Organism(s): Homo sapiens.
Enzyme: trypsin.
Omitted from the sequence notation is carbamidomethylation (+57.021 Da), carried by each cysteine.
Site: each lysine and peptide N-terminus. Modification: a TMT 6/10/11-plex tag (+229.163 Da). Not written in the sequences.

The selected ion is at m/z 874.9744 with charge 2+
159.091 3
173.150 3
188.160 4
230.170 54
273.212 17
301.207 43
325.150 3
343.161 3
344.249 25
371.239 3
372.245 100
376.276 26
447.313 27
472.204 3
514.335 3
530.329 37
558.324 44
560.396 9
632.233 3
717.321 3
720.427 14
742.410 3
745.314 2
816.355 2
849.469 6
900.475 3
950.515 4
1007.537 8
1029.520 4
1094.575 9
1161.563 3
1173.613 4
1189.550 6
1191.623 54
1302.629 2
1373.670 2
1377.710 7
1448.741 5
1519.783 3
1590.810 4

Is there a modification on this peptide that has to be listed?
No modification to report.

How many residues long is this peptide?
Its length is 12 residues.

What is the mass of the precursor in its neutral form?
1747.934 Da, which is the difference m/z − 1.00728 multiplied by 2.

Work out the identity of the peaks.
[(376.28, "y1"), (447.31, "y2"), (560.40, "y3"), (720.43, "y4"), (849.47, "y5"), (950.52, "y6"), (1007.54, "y7"), (1094.58, "y8"), (1191.62, "y9"), (1377.71, "y10"), (1448.74, "y11"), (301.21, "b1"), (372.25, "b2"), (558.32, "b3"), (742.41, "b5"), (900.48, "b7"), (1029.52, "b8"), (1189.55, "b9"), (1302.63, "b10"), (1373.67, "b11"), (1173.61, "y9-H2O"), (273.21, "a1"), (344.25, "a2"), (530.33, "a3"), (1161.56, "a9"), (343.16, "int(PSGT)"), (472.20, "int(PSGTE)"), (632.23, "int(PSGTEC)"), (159.09, "immonium W"), (230.17, "tag ion")]

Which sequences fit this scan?
- AAWPSGTECIAK: 0.99

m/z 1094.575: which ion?
Identity of m/z 1094.575: y8 - the last 8 residues (SGTECIAK), charge 1+.

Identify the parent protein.
Tyrosine-protein kinase CSK (CSK, P41240), residues 6 to 17.